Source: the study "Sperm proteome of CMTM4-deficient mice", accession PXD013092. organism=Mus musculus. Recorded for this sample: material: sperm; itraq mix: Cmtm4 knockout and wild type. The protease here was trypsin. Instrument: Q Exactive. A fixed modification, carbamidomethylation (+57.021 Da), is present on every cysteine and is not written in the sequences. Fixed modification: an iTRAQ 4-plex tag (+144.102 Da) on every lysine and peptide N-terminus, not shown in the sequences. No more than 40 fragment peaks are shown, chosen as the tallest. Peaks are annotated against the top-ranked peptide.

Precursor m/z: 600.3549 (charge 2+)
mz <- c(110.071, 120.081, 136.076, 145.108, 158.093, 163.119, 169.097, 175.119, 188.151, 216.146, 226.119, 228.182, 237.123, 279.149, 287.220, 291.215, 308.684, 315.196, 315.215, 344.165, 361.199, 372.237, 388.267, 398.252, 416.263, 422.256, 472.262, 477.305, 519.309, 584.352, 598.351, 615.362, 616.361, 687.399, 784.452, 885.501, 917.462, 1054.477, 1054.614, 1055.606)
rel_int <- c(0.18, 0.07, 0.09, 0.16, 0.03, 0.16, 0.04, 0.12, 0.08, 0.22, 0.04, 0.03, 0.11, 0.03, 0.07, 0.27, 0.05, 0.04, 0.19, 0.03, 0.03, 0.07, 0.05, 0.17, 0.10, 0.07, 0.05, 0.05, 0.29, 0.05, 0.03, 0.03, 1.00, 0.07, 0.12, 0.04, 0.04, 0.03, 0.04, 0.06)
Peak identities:
291.215 → y1
422.256 → y2
519.309 → y3
616.361 → y4
308.684 → y4²⁺
687.399 → y5
784.452 → y6
885.501 → y7
216.146 → b1
315.215 → b2
416.263 → b3
584.352 → b5
598.351 → y4-H2O
398.252 → b3-H2O
188.151 → a1
287.220 → a2
388.267 → a3
169.097 → internal PA
145.108 → tag ion
What it could be: {"AVTPAPPMK": "secure"}
Modified residues: only the fixed ones; Theoretical neutral mass: 1198.6988 Da; Matched intensity: 70%; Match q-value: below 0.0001; Source protein: NADH dehydrogenase [ubiquinone] 1 alpha subcomplex subunit 7 (Ndufa7, Q9Z1P6); Residues: 94-102; Organism: Mus musculus; Precursor neutral mass: 1198.695 Da; Order taken from the database: none